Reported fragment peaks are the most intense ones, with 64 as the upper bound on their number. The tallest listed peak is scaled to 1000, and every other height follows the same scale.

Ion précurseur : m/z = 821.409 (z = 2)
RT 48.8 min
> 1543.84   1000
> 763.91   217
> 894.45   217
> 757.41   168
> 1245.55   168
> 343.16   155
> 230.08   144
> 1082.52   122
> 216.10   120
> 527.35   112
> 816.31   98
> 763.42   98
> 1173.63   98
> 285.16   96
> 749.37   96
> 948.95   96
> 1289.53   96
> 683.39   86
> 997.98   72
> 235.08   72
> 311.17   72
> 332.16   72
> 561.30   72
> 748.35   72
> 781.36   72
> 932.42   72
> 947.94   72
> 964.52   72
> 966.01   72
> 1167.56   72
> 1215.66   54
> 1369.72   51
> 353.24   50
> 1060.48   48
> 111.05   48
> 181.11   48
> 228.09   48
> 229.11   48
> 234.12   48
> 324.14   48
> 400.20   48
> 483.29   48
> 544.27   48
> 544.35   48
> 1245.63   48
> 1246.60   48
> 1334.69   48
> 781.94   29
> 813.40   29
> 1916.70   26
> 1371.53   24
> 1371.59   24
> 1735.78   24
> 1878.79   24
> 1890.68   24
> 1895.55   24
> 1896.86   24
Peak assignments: y4 (527.35); y6 +SS[Phospho] (781.36); y7 +L (894.45); b2 +NT (216.10); b7 (748.35); y6-H3PO4 (683.39); y11-H3PO4 (1215.66); b3-H2O (311.17); b13-H3PO4 (1369.72)
Matches: {"NTIFSNALSS[Phospho]PVRR": "75%", "NTIFSNALS[Phospho]SPVRR": "15%"}

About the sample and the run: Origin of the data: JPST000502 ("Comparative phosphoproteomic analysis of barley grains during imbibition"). Experimental condition: organism: Hordeum vulgare; strain: Golden Promise; material: embryo; extract: phosphopeptide enrichment (HAMMOC, titania). Digestion enzyme: trypsin. Recorded on TripleTOF 5600.